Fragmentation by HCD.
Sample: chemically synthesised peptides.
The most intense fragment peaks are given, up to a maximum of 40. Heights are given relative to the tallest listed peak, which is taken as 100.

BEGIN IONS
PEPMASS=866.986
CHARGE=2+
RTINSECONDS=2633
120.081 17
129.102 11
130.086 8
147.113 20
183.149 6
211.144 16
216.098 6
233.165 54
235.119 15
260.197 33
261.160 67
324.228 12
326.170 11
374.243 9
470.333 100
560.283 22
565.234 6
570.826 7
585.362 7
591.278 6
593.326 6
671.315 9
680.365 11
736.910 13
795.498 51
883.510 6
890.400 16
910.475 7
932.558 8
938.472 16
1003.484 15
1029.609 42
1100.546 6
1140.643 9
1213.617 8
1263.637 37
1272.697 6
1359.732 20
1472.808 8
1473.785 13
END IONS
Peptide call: FLISDQPHPIDPLLK [near certain]
Calculated monoisotopic mass: 1731.9560 Da
Stretches of unproven order: F1-L2, D5-Q6, P9-I10, P12-L13
Fragment ions: y(1) = 147.113, y(2) = 260.197, y(4) = 470.333, y(5) = 585.362, y(7) = 795.498, y(8) = 932.558, y(9) = 1029.609, y(11) = 1272.697, y(12) = 1359.732, y(12)++ = 680.365, y(13) = 1472.808, y(13)++ = 736.910, b(2) = 261.160, b(3) = 374.243, b(8) = 938.472, b(11) = 1263.637, b(13) = 1473.785, y(1)-H2O = 129.102, y(1)-NH3 = 130.086, y(10)-NH3 = 1140.643, y(10)-NH3++ = 570.826, a(2) = 233.165, a(8) = 910.475, int(PI-CO) = 183.149, int(PI) = 211.144, int(PH) = 235.119, int(PLL) = 324.228, int(PID) = 326.170, int(PHPID) = 560.283, imm. F = 120.081